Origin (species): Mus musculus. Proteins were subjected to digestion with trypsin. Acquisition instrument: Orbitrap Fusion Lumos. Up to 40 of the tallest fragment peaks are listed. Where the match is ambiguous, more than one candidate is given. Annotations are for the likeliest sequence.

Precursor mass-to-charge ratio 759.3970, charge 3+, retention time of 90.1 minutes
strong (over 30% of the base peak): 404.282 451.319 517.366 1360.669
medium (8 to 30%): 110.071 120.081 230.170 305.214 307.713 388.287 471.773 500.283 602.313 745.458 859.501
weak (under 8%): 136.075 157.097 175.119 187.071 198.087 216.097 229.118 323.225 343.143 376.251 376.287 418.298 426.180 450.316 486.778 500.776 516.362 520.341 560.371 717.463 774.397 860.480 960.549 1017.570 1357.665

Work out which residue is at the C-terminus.
K, that is, lysine.

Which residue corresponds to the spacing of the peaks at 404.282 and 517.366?
Subtraction gives 113.084, which matches the residue mass of leucine or isoleucine (L/I) (113.084).

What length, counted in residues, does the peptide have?
Residue count: 16.

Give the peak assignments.
y1+ = 451.319; y2+ = 602.313; y4+ = 774.397; b1+ = 404.282; b2+ = 517.366; b4+ = 745.458; b5+ = 859.501; b6+ = 960.549; b7+ = 1017.570; a1+ = 376.287; a4+ = 717.463; internal GV = 157.097; internal GE = 187.071; internal NT-H2O = 198.087; internal NT = 216.097; internal VE = 229.118; internal PMN = 343.143; tag ion = 305.214

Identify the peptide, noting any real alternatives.
#1 (+304.21)-VLPMNTGVEAGETAC(+47.98)K(+304.21)	90%

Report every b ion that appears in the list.
b1, b2, b4, b5, b6 and b7.